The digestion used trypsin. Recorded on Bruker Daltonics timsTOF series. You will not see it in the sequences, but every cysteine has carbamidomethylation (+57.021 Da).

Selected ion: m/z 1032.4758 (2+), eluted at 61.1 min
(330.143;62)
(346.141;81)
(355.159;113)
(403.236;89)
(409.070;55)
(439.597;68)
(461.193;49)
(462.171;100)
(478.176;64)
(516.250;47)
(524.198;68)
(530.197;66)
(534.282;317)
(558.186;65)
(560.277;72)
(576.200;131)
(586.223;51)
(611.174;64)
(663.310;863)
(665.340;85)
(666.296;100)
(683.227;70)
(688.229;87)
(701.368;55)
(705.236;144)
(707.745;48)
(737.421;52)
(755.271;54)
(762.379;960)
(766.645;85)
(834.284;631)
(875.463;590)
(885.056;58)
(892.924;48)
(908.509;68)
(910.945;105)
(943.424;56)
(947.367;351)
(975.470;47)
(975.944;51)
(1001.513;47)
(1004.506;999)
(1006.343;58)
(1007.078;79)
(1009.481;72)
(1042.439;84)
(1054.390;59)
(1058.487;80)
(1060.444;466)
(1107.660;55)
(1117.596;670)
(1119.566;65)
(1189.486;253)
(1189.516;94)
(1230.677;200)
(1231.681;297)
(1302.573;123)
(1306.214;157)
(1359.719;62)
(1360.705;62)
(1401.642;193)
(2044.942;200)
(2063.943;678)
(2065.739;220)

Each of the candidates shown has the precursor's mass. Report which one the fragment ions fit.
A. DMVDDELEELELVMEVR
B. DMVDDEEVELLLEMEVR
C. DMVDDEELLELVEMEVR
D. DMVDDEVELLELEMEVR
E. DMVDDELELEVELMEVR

Candidate C. Ion types: b and y; matched: 9 for A, 9 for B, 17 for C, 7 for D and 11 for E.

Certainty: very high, 99%
Matched peaks:
ion	m/z
b3	346.141
y3	403.236
y4-18	516.250
b5-18	558.186
b5	576.200
y5	663.310
b6	705.236
y6	762.379
b7	834.284
y7	875.463
b8	947.367
y8	1004.506
b9-18	1042.439
b9	1060.444
y9	1117.596
b10	1189.486
y10	1230.677
y10 iso1	1231.681
b11	1302.573
y11	1359.719
b12	1401.642
parent	2063.943